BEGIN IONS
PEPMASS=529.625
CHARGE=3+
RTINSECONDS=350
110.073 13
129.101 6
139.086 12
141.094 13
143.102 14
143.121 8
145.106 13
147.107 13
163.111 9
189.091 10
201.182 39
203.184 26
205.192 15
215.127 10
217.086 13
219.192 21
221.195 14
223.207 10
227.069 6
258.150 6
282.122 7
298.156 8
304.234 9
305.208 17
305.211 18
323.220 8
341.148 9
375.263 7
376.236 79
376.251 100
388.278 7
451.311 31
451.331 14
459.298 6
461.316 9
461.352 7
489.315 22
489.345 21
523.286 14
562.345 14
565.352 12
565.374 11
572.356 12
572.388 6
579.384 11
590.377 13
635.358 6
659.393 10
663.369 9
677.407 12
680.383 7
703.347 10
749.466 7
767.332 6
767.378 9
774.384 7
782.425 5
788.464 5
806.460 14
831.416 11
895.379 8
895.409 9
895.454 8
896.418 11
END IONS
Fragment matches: y1 +K[+304.2054] (451.311), y2 +N (565.352), y3 +D (680.383), b1 +[+304.2054]-A (376.251), b3 +IT (590.377), b4 +S (677.407), b5 +E (806.460), y3-NH3 (663.369), b3-H2O (572.356), b4-H2O (659.393), whole tag (305.211)
Putative peptide: [+304.2054]-AITSETDNK[+304.2054] [99%]
Modifications: an iTRAQ 8-plex tag on the N-terminus and an iTRAQ 8-plex tag on K9 | Calculated mass: 1585.8773 Da | Explained intensity: 27% | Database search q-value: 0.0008 | Observed mass: 1585.853 Da | Order taken from the database: I2-T3

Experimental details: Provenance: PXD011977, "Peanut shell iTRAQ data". Taxonomy: Arachis hypogaea. Conditions of this sample: run type: fraction series; material: shell; extract: high-pH reversed-phase peptide fraction; itraq channels: mixed treatment conditions. The peptides come from proteins digested with trypsin. What were the spectra measured on? TripleTOF 5600.